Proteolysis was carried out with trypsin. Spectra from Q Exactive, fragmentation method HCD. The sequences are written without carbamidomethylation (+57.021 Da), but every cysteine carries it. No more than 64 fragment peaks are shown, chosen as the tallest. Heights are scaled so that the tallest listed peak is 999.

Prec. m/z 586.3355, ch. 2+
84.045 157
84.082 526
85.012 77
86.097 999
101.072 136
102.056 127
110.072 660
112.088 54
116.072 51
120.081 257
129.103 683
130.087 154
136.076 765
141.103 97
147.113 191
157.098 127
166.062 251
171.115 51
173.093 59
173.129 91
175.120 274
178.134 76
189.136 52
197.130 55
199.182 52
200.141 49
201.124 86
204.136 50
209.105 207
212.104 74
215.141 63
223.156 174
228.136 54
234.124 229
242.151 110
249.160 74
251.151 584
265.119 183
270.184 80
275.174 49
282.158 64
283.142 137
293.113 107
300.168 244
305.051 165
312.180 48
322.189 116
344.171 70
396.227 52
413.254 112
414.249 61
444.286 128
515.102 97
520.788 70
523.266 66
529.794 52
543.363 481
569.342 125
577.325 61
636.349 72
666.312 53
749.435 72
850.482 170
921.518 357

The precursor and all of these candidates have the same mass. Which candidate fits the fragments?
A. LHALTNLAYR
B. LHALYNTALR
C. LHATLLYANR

Candidate C. Matches among the b and y ions: 7 for A, 6 for B and 9 for C.

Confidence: 99%
Annotation: 175.120: y1 | 523.266: y4 | 636.349: y5 | 749.435: y6 | 850.482: y7 | 921.518: y8 | 529.794: y9 2+ | 251.151: b2 | 322.189: b3 | 520.788: y9-H2O 2+ | 223.156: a2 | 577.325: p-H2O 2+ | 173.093: AT internal | 197.130: TL-H2O internal | 209.105: HA internal | 215.141: TL internal | 86.097: Imm-L/I | 110.072: Imm-H | 112.088: Imm-R-NH3 | 136.076: Imm-Y